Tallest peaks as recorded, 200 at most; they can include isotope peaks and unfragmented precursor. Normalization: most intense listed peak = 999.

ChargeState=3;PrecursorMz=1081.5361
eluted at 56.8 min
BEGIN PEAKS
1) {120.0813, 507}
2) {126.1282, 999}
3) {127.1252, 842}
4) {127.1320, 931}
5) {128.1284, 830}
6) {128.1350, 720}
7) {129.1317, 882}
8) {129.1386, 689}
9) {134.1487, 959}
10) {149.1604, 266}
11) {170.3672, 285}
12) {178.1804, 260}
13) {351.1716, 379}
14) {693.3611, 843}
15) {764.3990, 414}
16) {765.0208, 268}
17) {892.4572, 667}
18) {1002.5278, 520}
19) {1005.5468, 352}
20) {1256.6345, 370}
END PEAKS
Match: (tmtpro)-EQMAQLFDGLSDTQSDGLTAEDVQALR - possible, 60%
Neutral mass: 3241.586 Da
Identified fragments:
ion	m/z
reporter ion	126.1282
reporter ion	134.1487
reporter ion	127.1320
reporter ion	129.1317
b3	693.3611
reporter ion	127.1252
reporter ion	128.1284
reporter ion	128.1350
reporter ion	129.1386
b5	892.4572
y9	1002.5278
imm F	120.0813
b4	764.3990
b6	1005.5468

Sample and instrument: The sample derives from Mus musculus. Recorded for this sample: material: medial prefrontal cortex. Digest: trypsin. What were the spectra measured on? Orbitrap Fusion Lumos.